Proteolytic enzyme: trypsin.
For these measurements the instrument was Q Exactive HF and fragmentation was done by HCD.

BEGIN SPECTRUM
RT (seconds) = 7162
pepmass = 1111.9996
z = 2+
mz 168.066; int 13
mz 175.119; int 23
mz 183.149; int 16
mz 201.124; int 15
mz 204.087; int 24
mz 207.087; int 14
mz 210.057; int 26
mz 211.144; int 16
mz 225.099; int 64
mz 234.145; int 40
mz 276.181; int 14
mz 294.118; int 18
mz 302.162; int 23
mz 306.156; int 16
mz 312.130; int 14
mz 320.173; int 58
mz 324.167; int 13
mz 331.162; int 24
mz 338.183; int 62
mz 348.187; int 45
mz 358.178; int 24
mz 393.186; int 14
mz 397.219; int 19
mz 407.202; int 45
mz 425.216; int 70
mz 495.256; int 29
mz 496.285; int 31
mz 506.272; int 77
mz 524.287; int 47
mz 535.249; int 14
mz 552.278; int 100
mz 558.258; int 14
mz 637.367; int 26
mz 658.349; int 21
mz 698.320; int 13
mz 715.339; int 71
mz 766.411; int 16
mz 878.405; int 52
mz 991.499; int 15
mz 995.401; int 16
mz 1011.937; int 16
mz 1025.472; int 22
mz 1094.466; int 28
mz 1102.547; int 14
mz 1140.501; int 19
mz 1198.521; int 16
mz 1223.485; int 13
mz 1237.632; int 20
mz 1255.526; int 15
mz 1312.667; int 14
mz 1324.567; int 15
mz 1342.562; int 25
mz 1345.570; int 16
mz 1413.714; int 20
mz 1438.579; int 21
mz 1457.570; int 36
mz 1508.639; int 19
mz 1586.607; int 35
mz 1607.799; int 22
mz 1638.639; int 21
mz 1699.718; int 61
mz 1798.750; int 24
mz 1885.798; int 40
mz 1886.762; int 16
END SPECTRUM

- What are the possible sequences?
  ISHSVLEDSDDFYYGFNSK [confident]

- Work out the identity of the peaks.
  {"y2": 234.145, "y3": 348.187, "y4": 495.256, "y5": 552.278, "y6": 715.339, "y7": 878.405, "y8": 1025.472, "y9": 1140.501, "y10": 1255.526, "y11": 1342.562, "y12": 1457.570, "y13": 1586.607, "y14": 1699.718, "y16": 1885.798, "y17²⁺": 1011.937, "b2": 201.124, "b3": 338.183, "b4": 425.216, "b5": 524.287, "b6": 637.367, "b7": 766.411, "b11": 1198.521, "b13": 1508.639, "y3-NH3": 331.162, "y5-NH3": 535.249, "y6-NH3": 698.320, "y11-H2O": 1324.567, "b3-H2O": 320.173, "b4-H2O": 407.202, "b5-H2O": 506.272, "a4": 397.219, "a5": 496.285, "internal SH-H2O": 207.087, "internal SH": 225.099, "internal SHS-H2O": 294.118, "internal HSV-H2O": 306.156, "internal SHS": 312.130, "internal HSV": 324.167}

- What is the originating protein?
  Epoxide hydrolase (CELE_W01A11.1, Q23068, Caenorhabditis elegans), residues 73 to 91.